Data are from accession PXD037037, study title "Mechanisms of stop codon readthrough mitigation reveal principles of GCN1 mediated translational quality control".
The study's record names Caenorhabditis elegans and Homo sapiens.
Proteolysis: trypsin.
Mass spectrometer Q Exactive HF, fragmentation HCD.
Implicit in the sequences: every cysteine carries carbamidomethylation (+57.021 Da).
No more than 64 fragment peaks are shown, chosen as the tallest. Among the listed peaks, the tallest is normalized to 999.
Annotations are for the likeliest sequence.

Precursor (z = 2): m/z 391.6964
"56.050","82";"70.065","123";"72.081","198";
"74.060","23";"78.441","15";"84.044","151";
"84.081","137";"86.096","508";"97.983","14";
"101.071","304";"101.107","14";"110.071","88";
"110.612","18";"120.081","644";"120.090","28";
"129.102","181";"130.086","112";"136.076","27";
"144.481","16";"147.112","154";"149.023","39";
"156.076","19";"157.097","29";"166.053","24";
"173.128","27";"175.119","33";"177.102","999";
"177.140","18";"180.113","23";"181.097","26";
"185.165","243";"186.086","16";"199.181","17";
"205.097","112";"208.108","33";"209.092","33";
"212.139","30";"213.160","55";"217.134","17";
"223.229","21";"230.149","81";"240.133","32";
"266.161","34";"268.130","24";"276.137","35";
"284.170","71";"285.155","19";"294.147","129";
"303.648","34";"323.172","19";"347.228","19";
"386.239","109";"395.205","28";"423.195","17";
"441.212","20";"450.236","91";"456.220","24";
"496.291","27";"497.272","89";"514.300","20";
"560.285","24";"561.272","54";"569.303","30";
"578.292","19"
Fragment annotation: 72.081 immonium V, 84.044 immonium Q-NH3, 84.081 immonium K-NH3, 101.071 immonium Q, 101.107 immonium K, 120.081 immonium F, 129.102 y1-H2O, 130.086 y1-NH3, 147.112 y1, 157.097 internal GV, 177.102 a2, 186.086 internal QG, 205.097 b2, 230.149 y2-CH4SO, 276.137 y2-H2O, 285.155 internal QGV, 294.147 y2, 386.239 y4-CH4SO, 450.236 y4, 514.300 y5-CH4SO, 561.272 y5-NH3, 578.292 y5
Proposed peptide: GFQGVM[Oxidation]K
Assignment confidence: 0.95
Modifications: oxidation on M6; Elemental formula: C34H55N9O10S; Mass error: -1.3 ppm; Intensity explained: 63%; Bonds covered: 4 of 6; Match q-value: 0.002; From protein: Large ribosomal subunit protein uL3m (MRPL3, P09001); Location: 214-220; Residues the ladder does not order: G1-F2, G4-V5